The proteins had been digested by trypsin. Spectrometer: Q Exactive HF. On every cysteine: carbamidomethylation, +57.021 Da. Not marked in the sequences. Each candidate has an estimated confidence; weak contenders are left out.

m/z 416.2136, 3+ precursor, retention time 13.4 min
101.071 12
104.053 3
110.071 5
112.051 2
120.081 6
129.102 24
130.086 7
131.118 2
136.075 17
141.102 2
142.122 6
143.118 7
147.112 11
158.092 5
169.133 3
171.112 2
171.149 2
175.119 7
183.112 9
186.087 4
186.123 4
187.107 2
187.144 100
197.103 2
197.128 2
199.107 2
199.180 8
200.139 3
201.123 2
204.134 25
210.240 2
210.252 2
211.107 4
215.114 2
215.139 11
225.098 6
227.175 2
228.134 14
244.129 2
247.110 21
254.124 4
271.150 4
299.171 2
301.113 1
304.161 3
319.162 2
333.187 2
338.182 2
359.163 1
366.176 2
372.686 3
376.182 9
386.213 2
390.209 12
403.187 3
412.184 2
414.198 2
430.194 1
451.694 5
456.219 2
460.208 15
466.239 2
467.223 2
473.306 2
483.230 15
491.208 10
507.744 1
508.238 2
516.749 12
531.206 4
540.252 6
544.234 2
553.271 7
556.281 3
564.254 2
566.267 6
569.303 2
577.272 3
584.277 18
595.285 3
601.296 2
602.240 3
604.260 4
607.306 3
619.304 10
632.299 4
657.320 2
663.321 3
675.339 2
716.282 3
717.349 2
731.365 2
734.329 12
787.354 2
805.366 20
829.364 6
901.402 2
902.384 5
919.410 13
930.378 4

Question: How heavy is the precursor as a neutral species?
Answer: The value is 1245.619 Da, the product of (m/z − 1.00728) and 3.

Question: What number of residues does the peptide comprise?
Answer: The peptide has 12 residues.

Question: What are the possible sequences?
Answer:
1. TILNADKDGDGK - firm

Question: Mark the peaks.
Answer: 147.11 -> y1+; 204.13 -> y2+; 319.16 -> y3+; 376.18 -> y4+; 491.21 -> y5+; 619.30 -> y6+; 734.33 -> y7+; 805.37 -> y8+; 403.19 -> y8++; 919.41 -> y9+; 460.21 -> y9++; 516.75 -> y10++; 215.14 -> b2+; 129.10 -> y1-H2O+; 130.09 -> y1-NH3+; 186.12 -> y2-H2O+; 187.11 -> y2-NH3+; 601.30 -> y6-H2O+; 787.35 -> y8-H2O+; 901.40 -> y9-H2O+; 902.38 -> y9-NH3+; 451.69 -> y9-NH3++; 507.74 -> y10-H2O++; 508.24 -> y10-NH3++; 197.13 -> b2-H2O+; 187.14 -> a2+; 158.09 -> internal NA-CO; 186.09 -> internal NA; 199.18 -> internal IL-CO; 200.14 -> internal LN-CO; 227.18 -> internal IL; 228.13 -> internal LN; 244.13 -> internal DK; 299.17 -> internal LNA; 301.11 -> internal NAD; 414.20 -> internal LNAD; 430.19 -> internal ADKD